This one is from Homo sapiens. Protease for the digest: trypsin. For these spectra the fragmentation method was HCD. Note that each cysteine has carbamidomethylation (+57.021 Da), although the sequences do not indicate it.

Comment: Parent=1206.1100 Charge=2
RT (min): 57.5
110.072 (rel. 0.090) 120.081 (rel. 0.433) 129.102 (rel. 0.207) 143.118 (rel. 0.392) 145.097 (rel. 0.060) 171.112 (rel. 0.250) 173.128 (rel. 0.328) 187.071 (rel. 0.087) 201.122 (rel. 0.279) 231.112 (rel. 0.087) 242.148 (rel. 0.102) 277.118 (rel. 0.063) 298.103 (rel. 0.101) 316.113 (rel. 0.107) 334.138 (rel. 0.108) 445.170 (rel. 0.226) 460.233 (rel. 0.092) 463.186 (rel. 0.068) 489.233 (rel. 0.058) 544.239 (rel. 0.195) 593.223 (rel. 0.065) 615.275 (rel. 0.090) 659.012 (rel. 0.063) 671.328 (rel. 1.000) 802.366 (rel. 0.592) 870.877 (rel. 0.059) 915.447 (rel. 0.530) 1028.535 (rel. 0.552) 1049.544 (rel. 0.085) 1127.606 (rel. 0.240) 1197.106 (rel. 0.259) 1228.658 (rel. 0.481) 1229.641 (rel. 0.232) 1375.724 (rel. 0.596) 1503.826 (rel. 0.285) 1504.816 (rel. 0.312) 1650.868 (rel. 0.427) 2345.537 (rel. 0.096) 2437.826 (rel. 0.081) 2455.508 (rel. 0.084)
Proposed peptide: EGEFVAQFKFTVLLMPNGPMR [0.99]
PTMs: none; Molecular formula: C111H171N27O29S2; Calculated mass: 2410.2177 Da; Explained intensity: 82%; Protein match: Proliferation-associated protein 2G4 (PA2G4, Q9UQ80); Protein positions: 312-332; Neutral mass: 2410.205 Da; Residues whose order the peaks leave open: E1-G2, V5-Q7, P16-N17, G18-R21
Fragment ions:
ion	m/z
y6	671.328
y12	1375.724
y7	802.366
y9	1028.535
y8	915.447
y11	1228.658
Imm-F	120.081
y14	1650.868
internal VA-CO	143.118
internal TV-CO	173.128
y13	1503.826
internal TV	201.122
precursor-H2O++	1197.106
internal VA	171.112
y10	1127.606
b4-H2O	445.170
b5-H2O	544.239
internal GEF	334.138
b3	316.113
b3-H2O	298.103
y4	460.233
b6-H2O	615.275
b2	187.071
b4	463.186
internal EF	277.118